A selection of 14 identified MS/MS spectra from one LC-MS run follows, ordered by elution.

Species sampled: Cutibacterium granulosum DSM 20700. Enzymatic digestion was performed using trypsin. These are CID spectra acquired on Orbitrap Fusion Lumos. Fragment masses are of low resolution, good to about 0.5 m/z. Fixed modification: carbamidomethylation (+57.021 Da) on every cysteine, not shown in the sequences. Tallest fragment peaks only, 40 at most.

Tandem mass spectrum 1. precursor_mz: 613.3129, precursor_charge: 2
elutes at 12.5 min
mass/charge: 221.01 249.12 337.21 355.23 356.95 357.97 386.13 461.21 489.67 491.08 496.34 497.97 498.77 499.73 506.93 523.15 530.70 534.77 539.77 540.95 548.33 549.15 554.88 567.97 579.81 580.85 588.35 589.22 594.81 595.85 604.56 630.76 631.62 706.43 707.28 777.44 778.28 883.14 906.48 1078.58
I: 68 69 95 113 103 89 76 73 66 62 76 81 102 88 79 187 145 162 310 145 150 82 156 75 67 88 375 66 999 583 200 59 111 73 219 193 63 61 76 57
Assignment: FTAEASASASRK, very strong
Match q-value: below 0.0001
Peak labels: a2+ 221.01, b2+ 249.12, y4+ 461.21, y11++ 539.77, y5+ 548.33, p-H2O++ 604.56, y7+ 706.43, y8+ 777.44, y8+ 13C 778.28, y9+ 906.48, y11+ 1078.58

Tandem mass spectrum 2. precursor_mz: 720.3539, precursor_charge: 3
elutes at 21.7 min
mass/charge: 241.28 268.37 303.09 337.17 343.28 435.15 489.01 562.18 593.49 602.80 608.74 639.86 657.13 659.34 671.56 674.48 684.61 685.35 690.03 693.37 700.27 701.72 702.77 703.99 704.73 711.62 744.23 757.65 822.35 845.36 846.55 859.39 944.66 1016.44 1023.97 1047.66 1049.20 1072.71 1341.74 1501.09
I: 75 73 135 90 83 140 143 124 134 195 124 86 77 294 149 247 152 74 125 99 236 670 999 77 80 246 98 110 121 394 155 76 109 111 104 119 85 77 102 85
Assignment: LAEMREETSPAVSVHSSSGGK, strong
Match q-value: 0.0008
Peak labels: y5+ 435.15, b11++ 608.74, y7+ 659.34, b13++ 701.72, y9+ 845.36, y9+ 13C 846.55, b7+ 859.39, y10+ 944.66, y20++ 1023.97, b9+ 1047.66

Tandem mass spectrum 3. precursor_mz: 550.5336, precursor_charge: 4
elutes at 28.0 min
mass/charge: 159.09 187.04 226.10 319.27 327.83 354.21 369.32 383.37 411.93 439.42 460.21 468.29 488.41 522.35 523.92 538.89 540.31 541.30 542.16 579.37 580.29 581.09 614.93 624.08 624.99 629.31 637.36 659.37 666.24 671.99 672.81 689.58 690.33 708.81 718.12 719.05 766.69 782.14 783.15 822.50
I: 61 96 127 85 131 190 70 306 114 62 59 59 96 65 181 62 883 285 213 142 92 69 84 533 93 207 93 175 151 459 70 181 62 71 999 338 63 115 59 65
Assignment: SVKPGAPQGMSLLM[Oxidation]THTYHK, very strong
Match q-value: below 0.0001
Peak labels: a2+ 159.09, b2+ 187.04, b7++ 319.27, b8++ 383.37, b9++ 411.93, b10-H2O++ 468.29, b6-H2O+ 522.35, y8++ 523.92, b6+ 540.31, b6+ 13C 541.30, y10-H2O++ 614.93, y10++ 624.08, y17+++ 629.31, b7+ 637.36, y18+++ 671.99, y11++ 689.58, y12-H2O++ 708.81, y12++ 718.12, y13++ 782.14, b9+ 822.50

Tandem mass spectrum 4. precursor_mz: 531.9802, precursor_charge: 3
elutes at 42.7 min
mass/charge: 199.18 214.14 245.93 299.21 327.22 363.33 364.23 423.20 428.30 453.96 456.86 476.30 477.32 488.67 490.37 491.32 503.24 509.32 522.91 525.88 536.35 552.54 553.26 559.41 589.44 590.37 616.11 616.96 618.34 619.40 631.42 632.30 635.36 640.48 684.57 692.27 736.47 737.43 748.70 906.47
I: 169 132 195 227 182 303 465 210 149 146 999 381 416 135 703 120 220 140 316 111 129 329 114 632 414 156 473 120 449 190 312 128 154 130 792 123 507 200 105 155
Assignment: LIHLGDRPYQLLR, strong
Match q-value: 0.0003
Peak labels: a2+ 199.18, b3+ 364.23, y11+++ 456.86, b4+ 477.32, y9++ 559.41, y10++ 616.11, y11++ 684.57, y5+ 692.27

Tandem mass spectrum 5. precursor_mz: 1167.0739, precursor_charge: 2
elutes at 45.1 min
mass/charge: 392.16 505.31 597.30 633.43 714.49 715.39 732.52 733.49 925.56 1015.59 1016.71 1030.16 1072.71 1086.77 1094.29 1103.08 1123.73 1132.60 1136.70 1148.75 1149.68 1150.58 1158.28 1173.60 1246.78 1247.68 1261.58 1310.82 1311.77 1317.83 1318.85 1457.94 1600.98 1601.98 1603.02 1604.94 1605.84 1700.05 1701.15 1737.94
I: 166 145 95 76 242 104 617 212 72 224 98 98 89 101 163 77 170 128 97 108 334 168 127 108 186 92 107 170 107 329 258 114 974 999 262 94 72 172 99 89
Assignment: IQTQEEFFHTFNTLHNAQK, strong
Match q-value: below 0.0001
Peak labels: y5+ 597.30, y8+ 925.56, b17++ 1030.16, y9+ 1072.71, b18++ 1094.29, a9+ 1132.60, p-H2O++ 1158.28, y10+ 1173.60, b10+ 1261.58, y11+ 1310.82, y11+ 13C 1311.77, y12+ 1457.94, y13+ 1604.94

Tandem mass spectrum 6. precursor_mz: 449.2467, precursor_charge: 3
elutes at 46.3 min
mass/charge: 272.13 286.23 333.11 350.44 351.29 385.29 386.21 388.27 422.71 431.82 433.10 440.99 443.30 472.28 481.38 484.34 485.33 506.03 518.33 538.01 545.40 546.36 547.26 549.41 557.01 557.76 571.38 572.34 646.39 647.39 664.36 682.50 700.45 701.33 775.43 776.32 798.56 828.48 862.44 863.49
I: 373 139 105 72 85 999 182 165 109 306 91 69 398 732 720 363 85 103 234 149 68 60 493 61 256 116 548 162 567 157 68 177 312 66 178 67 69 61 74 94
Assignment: RGFDAVESVLPR, very strong
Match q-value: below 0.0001
Peak labels: y2+ 272.13, y5++ 286.23, y3+ 385.29, y3+ 13C 386.21, b7++ 388.27, b8-H2O++ 422.71, b8++ 431.82, p-H2O+++ 443.30, b9-H2O++ 472.28, b9++ 481.38, y4+ 484.34, y4+ 13C 485.33, b10++ 538.01, b5+ 547.26, y5+ 571.38, y5+ 13C 572.34, b6+ 646.39, b6+ 13C 647.39, y6+ 700.45, y6+ 13C 701.33, b7+ 775.43, b7+ 13C 776.32, b8+ 862.44

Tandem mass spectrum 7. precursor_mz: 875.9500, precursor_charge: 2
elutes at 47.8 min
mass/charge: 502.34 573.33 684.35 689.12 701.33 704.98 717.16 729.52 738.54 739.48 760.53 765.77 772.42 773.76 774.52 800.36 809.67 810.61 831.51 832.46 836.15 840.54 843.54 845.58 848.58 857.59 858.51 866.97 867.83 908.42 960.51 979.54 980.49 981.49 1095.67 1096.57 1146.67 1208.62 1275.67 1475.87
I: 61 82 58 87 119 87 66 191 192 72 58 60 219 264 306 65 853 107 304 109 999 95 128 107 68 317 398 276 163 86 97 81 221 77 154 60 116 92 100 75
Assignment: TLQEALDHAAQAAAQGR, very strong
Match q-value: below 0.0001
Peak labels: y5+ 502.34, y6+ 573.33, y7-NH3+ 684.35, y7+ 701.33, y14++ 704.98, y8+ 772.42, y9+ 843.54, p-H2O++ 866.97, b8+ 908.42, b9+ 979.54, y10+ 980.49, y10+ 13C 981.49, y11+ 1095.67, y11+ 13C 1096.57, y12+ 1208.62

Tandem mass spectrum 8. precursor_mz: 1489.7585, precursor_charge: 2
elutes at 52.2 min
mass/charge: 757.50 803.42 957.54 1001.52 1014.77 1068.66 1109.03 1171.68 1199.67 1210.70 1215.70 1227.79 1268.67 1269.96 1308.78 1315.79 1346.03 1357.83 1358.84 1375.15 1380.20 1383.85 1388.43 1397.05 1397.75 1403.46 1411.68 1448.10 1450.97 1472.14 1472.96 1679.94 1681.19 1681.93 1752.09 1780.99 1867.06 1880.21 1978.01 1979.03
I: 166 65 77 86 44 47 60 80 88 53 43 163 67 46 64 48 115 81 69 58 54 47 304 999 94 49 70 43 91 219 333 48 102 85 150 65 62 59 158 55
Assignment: ADSGVSNLTRPEAISATHAALLHYVDNR, strong
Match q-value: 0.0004
Peak labels: y6+ 803.42, b10+ 1001.52, y10+ 1171.68, a12+ 1199.67, b12-NH3+ 1210.70, b12+ 1227.79, y11+ 1308.78, y24-H2O++ 1315.79, b26++ 1346.03, a14+ 1383.85, y26++ 1397.05, b14+ 1411.68, y15+ 1681.19, y16+ 1752.09, y18+ 1978.01, y18+ 13C 1979.03

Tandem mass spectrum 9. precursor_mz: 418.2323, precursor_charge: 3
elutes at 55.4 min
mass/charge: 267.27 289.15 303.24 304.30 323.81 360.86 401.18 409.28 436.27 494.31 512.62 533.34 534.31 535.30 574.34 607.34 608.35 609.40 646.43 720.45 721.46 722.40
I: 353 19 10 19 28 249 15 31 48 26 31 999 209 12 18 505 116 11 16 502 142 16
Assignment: HDLAGLLPFGGR, strong
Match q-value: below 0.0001
Peak labels: y5++ 267.27, y6++ 323.81, b7++ 360.86, y4+ 436.27, b5+ 494.31, y5+ 533.34, y5+ 13C 534.31, b6+ 607.34, b6+ 13C 608.35, y6+ 646.43, b7+ 720.45, b7+ 13C 721.46

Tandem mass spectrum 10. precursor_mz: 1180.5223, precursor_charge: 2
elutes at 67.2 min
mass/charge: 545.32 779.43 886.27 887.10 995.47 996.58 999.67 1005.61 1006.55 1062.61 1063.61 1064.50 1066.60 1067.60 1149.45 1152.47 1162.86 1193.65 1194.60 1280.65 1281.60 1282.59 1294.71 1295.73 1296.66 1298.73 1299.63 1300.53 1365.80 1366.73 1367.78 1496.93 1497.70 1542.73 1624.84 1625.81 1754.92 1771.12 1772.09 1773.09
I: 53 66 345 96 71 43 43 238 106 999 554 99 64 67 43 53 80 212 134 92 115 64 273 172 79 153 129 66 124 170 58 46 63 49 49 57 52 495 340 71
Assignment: WQEYEQMATMGPESFAIDAR, strong
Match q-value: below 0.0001
Peak labels: y5+ 545.32, y7+ 779.43, b7+ 995.47, b7+ 13C 996.58, y9+ 1005.61, y9+ 13C 1006.55, y10+ 1062.61, y10+ 13C 1063.61, b8+ 1066.60, b9-H2O+ 1149.45, y11+ 1193.65, y11+ 13C 1194.60, b10-H2O+ 1280.65, b10-NH3+ 1281.60, b10-NH3+ 13C 1282.59, y12+ 1294.71, y12+ 13C 1295.73, b10+ 1298.73, b10+ 13C 1299.63, y13+ 1365.80, y14+ 1496.93, y15+ 1624.84, y15+ 13C 1625.81

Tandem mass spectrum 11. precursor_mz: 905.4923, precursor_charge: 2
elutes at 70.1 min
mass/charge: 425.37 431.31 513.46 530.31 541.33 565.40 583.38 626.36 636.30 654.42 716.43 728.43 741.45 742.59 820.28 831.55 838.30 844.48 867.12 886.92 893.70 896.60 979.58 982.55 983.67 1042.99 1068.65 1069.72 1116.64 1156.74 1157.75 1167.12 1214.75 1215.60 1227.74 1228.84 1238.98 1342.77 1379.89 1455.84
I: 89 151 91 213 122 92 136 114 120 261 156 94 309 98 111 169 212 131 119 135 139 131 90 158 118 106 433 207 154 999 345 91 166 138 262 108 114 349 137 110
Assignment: GLALLDAPDIDSVVAANR, very strong
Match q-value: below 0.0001
Peak labels: y4+ 431.31, y5-NH3+ 513.46, y5+ or y10++ 530.31, b6-H2O+ 565.40, b6+ 583.38, b7+ 654.42, y7+ 716.43, y14++ 728.43, y8+ 831.55, p-H2O++ 896.60, b10+ 979.58, y11+ 1156.74, y11+ 13C 1157.75, y12+ 1227.74, y12+ 13C 1228.84, y13+ 1342.77, b14+ 1379.89, y14+ 1455.84

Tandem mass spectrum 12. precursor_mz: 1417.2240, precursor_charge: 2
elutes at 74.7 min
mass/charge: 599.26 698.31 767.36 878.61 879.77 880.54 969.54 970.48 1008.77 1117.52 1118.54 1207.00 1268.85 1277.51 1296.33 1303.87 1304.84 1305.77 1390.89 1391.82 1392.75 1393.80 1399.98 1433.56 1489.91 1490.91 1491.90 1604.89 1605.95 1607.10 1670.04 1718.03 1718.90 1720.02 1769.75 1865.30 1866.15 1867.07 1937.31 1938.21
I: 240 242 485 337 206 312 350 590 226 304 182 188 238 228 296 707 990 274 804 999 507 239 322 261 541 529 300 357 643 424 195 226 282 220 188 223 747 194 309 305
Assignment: [Gln->pyro-Glu]-QVASDDVSLAFLDVSPAQEGHTLVVPR, strong
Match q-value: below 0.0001
Peak labels: b6+ 599.26, b7+ 698.31, b8-H2O+ 767.36, y8+ 878.61, y8+ 13C 879.77, b9-H2O+ 880.54, b10+ 969.54, y12+ 1303.87, y13+ 1390.89, y14+ 1489.91, y14+ 13C 1490.91, y15+ 1604.89, y16+ 1718.03, y16+ 13C 1718.90

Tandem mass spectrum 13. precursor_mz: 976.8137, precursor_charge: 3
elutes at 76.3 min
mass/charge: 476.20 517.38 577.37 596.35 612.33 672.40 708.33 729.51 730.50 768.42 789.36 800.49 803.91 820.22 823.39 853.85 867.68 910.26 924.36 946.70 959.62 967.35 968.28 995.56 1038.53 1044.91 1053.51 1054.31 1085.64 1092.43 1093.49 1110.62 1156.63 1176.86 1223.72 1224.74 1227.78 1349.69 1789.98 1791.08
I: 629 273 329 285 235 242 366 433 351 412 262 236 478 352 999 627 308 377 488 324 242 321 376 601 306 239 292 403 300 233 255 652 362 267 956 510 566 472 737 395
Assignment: AAVEETIHTGLTQALAVLDATDMTDEGR, strong
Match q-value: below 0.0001
Peak labels: y4+ 476.20, y5+ 577.37, b12++ or y11++ 612.33, y6+ 708.33, b15++ 768.42, y15++ 789.36, b16++ 803.91, y7+ 823.39, b18++ 910.26, y8+ 924.36, b19++ 967.35, y9+ 995.56, b21-H2O++ 1044.91, b21++ 1053.51, y10-H2O+ 1092.43, y10-NH3+ 1093.49, y10+ 1110.62, b23++ 1176.86, y11+ or b12+ 1223.72

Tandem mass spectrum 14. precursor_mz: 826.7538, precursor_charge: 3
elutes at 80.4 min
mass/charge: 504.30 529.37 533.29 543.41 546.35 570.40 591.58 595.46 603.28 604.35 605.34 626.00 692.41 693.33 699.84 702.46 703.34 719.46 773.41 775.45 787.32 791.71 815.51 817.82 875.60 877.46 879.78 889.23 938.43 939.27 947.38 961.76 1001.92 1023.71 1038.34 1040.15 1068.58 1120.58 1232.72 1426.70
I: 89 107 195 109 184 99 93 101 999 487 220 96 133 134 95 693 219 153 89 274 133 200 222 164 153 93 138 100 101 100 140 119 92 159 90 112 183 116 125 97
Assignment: IDLEVGDKFTITTDDIVGNQER, strong
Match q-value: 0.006
Peak labels: y4-NH3+ 529.37, y4+ 546.35, b5+ 570.40, y5+ 603.28, y5+ 13C 604.35, y6+ 702.46, y6+ 13C 703.34, y7+ 815.51, b16++ 889.23, b17++ 938.43